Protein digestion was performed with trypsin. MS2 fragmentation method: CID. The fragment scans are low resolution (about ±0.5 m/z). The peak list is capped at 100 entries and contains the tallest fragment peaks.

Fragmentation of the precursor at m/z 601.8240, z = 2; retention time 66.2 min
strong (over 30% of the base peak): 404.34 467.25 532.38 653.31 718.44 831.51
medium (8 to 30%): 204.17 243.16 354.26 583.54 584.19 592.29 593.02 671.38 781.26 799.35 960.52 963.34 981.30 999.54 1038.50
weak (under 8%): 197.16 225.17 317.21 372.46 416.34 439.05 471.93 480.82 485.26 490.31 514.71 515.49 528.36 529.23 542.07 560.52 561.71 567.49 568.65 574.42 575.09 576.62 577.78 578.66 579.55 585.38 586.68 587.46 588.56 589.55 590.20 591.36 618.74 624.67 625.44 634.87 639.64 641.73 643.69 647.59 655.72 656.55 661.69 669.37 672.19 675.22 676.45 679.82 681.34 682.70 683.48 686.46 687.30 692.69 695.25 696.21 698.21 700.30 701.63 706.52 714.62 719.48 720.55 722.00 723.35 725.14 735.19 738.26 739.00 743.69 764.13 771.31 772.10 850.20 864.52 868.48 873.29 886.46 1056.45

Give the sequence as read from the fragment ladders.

The precursor ion at m/z 601.8240 carries charge 2+, so its neutral mass is 1201.633 Da.

y ions: C-terminus first, starting mass water plus a proton (19.018):
y2 204.17: +185.15 = possibly A + N, or G + K/Q
y3 317.21: +113.04 = L/I
y4 404.34: +87.13 = S
y5 532.38: +128.04 = K/Q
y6 718.44: +186.06 = W
y7 831.51: +113.07 = L/I
y8 960.52: +129.01 = E
Difference between MH+ and the last y ion: 242.12 = possibly E + L/I, or K/Q + N

b ions read from the N-terminal end; the starting point is a proton (1.007):
b2 243.16: +242.15 = possibly E + L/I, or K/Q + N
b4 485.26: +242.10 = possibly E + L/I, or K/Q + N
b5 671.38: +186.12 = W
b6 799.35: +127.97 = K/Q
b7 886.46: +87.11 = S
b8 999.54: +113.08 = L/I
Between the last b ion and the whole peptide (MH+ - H2O): 185.09 = possibly A + N, or G + K/Q

These steps get as far as <gap 242.15>ELW(K/Q)SL<gap 185.15>, leaving the gaps open. L stands for leucine or isoleucine, which have the same mass.

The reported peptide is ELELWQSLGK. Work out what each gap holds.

The gap of 242.15 is EL, calculated 242.127.
The gap of 185.15 is GK, calculated 185.116.
Peptide mass: 1201.634 Da (calculated).

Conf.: confident, 99%
Assignments:
- y(2), 204.17
- b(2)-H2O, 225.17
- b(2), 243.16
- y(3), 317.21
- b(3)-H2O, 354.26
- y(4), 404.34
- b(4)-H2O, 467.25
- b(4), 485.26
- y(5), 532.38
- p-H2O 2+, 593.02
- b(5)-H2O, 653.31
- b(5), 671.38
- b(5) 13C, 672.19
- y(6), 718.44
- y(6) 13C, 719.48
- b(6), 799.35
- y(7), 831.51
- b(7)-H2O, 868.48
- b(7), 886.46
- y(8), 960.52
- b(8), 999.54
- b(9)-H2O, 1038.50